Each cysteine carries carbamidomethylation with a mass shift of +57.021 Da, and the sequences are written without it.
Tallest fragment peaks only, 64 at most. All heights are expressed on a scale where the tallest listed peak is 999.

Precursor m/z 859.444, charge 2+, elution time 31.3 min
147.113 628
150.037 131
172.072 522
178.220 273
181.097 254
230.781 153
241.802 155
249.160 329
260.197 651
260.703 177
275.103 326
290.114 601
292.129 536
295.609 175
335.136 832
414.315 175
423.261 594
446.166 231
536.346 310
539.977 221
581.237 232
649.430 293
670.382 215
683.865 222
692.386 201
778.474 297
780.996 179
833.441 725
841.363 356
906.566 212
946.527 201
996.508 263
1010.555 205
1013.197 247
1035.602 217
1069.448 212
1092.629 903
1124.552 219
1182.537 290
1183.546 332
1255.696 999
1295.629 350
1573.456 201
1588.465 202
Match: GNYQYGEKELLYIK (very strong)
Molecular formula: C80H120N18O24 | Explained intensity: 57% | Bonds covered: 12 of 13 | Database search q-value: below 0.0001 | Neutral mass: 1716.873 Da
Annotated peaks: 147.113 -> y1; 172.072 -> b2; 260.197 -> y2; 292.129 -> int YQ; 335.136 -> b3; 423.261 -> y3; 446.166 -> b4-NH3; 536.346 -> y4; 649.430 -> y5; 683.865 -> y11-NH3++; 692.386 -> y11++; 778.474 -> y6; 906.566 -> y7; 1035.602 -> y8; 1092.629 -> y9; 1182.537 -> b10; 1183.546 -> b10 isotope; 1255.696 -> y10; 1295.629 -> b11

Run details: The sample derives from Flavobacterium johnsoniae UW101. Experimental condition: strain: UW101; extract: SDS-PAGE gel bands, trypsin digest. Digest: trypsin. The instrument was Orbitrap Fusion Lumos.